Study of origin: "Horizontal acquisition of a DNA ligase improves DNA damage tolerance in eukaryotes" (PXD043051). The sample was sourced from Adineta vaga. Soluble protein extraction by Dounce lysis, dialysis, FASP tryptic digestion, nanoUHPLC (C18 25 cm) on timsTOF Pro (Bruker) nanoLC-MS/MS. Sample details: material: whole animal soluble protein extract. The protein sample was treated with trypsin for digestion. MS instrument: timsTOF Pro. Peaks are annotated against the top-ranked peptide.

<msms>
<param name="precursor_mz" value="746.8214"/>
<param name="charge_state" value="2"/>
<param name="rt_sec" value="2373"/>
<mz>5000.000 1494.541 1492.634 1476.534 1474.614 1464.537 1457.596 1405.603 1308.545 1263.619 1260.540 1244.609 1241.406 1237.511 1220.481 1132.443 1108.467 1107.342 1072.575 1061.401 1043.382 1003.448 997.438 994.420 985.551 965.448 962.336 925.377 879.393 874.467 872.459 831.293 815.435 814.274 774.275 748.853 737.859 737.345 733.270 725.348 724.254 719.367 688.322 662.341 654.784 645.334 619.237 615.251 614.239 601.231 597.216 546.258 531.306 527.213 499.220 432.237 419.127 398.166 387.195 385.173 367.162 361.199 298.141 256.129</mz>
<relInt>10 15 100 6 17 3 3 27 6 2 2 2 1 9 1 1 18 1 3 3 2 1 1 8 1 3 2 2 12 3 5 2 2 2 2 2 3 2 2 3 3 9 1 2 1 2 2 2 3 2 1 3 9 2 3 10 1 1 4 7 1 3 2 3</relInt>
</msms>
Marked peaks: b3 = 256.129; internal PAE = 298.141; y2 = 361.199; b4-H2O = 367.162; b4 = 385.173; y3 = 432.237; b5 = 499.220; internal PAEND = 527.213; y4 = 531.306; b6-NH3 = 597.216; b6 = 614.239; y11²⁺ = 654.784; y5 = 662.341; y6 = 719.367; b7 = 774.275; b8-NH3 = 814.274; b8 = 831.293; y7 = 879.393; b9 = 962.336; y8 = 994.420; b10-H2O = 1043.382; b10 = 1061.401; y9 = 1108.467; b11 = 1132.443; y10-NH3 = 1220.481; y10 = 1237.511; y11 = 1308.545; y12 = 1405.603; prec = 1492.634
Candidate sequences:
* SPAENDC[Carbamidomethyl]GMVAWR (confidence 0.99)
Theoretical neutral mass: 1491.6235 Da | Precursor error: +3.2 ppm | Explained intensity: 68% | Cleavages seen: 11 of 12 | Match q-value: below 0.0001
Likely interfering peptide: C[Carbamidomethyl]EESLGGLVNEQR [z=2] - b3 = 419.127; b5 = 619.237; y5 = 645.334; y7 = 815.435; y8 = 872.459; y10 = 1072.575